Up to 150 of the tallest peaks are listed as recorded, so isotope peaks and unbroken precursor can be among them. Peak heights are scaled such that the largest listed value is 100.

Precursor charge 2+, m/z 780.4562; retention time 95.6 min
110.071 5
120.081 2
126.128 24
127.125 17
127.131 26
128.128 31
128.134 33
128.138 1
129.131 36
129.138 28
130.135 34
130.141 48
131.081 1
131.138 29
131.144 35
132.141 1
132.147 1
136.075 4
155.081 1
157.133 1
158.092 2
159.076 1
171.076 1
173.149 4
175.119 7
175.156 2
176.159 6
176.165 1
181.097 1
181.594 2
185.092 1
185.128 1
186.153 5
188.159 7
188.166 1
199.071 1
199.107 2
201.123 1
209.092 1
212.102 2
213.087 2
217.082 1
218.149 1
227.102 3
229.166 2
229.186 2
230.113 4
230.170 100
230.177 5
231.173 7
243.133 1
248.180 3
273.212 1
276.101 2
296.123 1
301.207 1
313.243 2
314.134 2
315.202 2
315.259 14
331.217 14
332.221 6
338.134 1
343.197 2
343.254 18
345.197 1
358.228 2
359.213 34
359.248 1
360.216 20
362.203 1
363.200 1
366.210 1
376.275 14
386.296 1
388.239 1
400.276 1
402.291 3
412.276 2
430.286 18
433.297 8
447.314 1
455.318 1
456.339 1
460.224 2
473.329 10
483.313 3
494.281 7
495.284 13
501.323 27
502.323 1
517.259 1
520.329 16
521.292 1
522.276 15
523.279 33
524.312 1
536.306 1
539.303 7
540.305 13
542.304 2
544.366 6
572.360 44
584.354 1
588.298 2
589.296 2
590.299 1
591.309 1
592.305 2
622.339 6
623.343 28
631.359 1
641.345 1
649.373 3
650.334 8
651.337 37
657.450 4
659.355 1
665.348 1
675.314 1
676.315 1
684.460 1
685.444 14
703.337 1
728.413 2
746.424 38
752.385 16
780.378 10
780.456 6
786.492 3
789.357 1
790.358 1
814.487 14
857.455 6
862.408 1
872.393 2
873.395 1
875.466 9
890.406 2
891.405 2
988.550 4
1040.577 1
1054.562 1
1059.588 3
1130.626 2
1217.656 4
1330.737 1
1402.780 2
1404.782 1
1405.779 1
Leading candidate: (+229.16)-ISAAIEPESGK(+229.16)
Confidence: very strong
Chemical formula: C63[13C]8H120N14[15N]2O22
Mass error: +0.4 ppm
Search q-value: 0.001
From protein: Splicing regulatory glutamine/lysine-rich protein 1 (SREK1, A0A4X1UJN2)
Residues: 289-299
Organism: Sus scrofa
Specificity: one end was not made by the enzyme
Residues the ladder does not order: none
What each peak is: whole tag 230.170, reporter ion 130.141, b4 572.360, y5 746.424, reporter ion 129.131, reporter ion 131.144, reporter ion 130.135, reporter ion 128.134, reporter ion 128.128, reporter ion 131.138, reporter ion 129.138, b3 501.323, reporter ion 127.131, reporter ion 126.128, b1 343.254, b2 430.286, reporter ion 127.125, y3 520.329, b5 685.444, b6 814.487, a1 315.259, y1 376.275, a3 473.329, y6 875.466, y2 433.297, whole tag isotope 231.173, a4 544.366, precursor^2 780.456, y6-H2O 857.455, a5 657.450, y7 988.550, int SAA 230.113, y10 1217.656, b3-H2O 483.313, y8 1059.588, a2 402.291, y4 649.373, a6 786.492, int SAA-H2O 212.102, b2-H2O 412.276, y5-H2O 728.413, y9 1130.626, int SAAI 343.197, int PES 314.134, y4-H2O 631.359, reporter ion isotope 132.141, b3 isotope 502.323, reporter ion isotope 132.147, reporter ion 128.138, y8-H2O^2 521.292, b8 1040.577, y1-NH3 359.248, int PES-H2O 296.123

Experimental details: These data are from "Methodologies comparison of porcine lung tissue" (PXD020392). The sample was sourced from Sus scrofa domesticus. The protein sample was treated with trypsin for digestion. The measurements used Orbitrap Fusion Lumos as the mass spectrometer and HCD for fragmentation.